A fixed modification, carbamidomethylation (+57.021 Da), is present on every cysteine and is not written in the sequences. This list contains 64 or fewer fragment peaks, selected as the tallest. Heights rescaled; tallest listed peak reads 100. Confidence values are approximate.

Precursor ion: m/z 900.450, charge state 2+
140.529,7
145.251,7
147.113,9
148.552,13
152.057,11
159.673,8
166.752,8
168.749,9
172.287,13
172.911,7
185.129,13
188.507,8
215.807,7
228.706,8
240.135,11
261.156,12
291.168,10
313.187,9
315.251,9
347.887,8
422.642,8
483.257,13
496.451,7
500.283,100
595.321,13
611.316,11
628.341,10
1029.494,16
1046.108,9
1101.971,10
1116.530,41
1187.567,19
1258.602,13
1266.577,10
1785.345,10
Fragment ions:
- 147.113: y1 +K
- 261.156: y2 +N
- 500.283: y5 +PAA
- 628.341: y6 +Q
- 1029.494: y10
- 1116.530: y11 +S
- 1187.567: y12 +A
- 1258.602: y13 +A
- 185.129: b2 +LA
- 313.187: b4 +AG
- 483.257: y5-NH3
- 611.316: y6-NH3
- 595.321: b8-H2O
- 240.135: int PAA
Assignment: LAAGTGAAASSNAEQPAANK [0.99]
Modifications: none | Share of listed intensity explained: 61% | Bonds covered: 10 of 19

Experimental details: The digest was prepared with trypsin. Mass spectrometer used: Q Exactive.